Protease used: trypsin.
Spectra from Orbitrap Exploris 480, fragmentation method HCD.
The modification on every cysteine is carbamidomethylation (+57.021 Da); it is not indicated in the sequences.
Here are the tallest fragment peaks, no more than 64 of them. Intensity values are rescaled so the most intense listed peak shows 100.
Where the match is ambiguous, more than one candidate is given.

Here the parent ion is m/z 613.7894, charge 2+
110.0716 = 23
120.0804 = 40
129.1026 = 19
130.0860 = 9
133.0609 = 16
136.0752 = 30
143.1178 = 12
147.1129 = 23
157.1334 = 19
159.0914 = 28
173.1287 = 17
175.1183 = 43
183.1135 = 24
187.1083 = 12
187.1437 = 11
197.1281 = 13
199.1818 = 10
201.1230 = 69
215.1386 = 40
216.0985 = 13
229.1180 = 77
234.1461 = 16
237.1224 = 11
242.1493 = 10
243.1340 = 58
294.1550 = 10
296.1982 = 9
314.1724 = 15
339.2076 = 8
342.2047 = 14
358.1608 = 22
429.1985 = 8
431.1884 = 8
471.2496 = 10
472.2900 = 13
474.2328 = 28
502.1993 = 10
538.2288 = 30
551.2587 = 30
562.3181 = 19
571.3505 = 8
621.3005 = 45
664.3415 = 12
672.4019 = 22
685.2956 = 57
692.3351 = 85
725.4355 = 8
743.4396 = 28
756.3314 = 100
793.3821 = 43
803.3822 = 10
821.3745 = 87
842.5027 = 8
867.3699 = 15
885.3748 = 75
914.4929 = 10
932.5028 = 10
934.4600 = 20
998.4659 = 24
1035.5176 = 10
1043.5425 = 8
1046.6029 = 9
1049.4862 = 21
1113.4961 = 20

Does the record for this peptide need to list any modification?
Yep: oxidation on M8.

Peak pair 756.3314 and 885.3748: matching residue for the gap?
Gap 129.0434: glutamate (E), residue mass 129.0426.

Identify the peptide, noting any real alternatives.
- LDIEAFTM[Oxidation]DR | 99%

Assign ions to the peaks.
mz,ion
120.0804,F immonium
175.1183,y1
201.1230,a2
229.1180,b2
314.1724,internal-IEA
342.2047,b3
358.1608,internal-DIE
429.1985,internal-DIEA
471.2496,b4
474.2328,y4-CH4SO
538.2288,y4
621.3005,y5-CH4SO
685.2956,y5
692.3351,y6-CH4SO
756.3314,y6
821.3745,y7-CH4SO
867.3699,y7-H2O
885.3748,y7
934.4600,y8-CH4SO
998.4659,y8
1049.4862,y9-CH4SO
1113.4961,y9

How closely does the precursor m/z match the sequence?
The calculated value is m/z 613.7897, and the resulting error is -0.5 ppm.